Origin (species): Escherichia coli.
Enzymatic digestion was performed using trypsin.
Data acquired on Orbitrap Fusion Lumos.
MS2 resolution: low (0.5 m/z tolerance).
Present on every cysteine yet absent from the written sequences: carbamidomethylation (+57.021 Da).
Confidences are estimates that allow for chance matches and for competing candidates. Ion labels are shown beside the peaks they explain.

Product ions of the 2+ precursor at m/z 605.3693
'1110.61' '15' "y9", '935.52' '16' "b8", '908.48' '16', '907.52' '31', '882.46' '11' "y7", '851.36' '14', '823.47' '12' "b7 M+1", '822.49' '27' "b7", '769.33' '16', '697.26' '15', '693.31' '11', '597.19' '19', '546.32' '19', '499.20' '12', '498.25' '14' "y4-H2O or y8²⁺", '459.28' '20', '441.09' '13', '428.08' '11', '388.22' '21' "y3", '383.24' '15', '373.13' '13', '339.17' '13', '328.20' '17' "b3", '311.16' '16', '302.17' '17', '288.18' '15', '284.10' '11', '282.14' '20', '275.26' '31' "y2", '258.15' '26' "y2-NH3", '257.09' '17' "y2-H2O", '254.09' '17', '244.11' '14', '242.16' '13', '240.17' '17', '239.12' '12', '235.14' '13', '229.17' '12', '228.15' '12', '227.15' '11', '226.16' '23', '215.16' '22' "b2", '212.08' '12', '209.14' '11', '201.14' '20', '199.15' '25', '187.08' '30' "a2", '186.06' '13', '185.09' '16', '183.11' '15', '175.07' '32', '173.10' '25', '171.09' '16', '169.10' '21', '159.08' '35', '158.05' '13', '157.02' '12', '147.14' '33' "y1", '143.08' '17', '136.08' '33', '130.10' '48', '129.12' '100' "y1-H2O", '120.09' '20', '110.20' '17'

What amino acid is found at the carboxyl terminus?
Lysine, written K.

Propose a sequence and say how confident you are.
VDLLRPQLQK, confident, 99%

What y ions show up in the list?
y1, y2, y3, y7 and y9.

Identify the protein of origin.
Iron uptake system component EfeO (efeO, Q8XAS6), residues 302 to 311.

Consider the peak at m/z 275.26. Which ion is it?
What appears at m/z 275.26 is y2, namely the last 2 residues (QK), charge 1+.

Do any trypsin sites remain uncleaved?
The peptide contains none.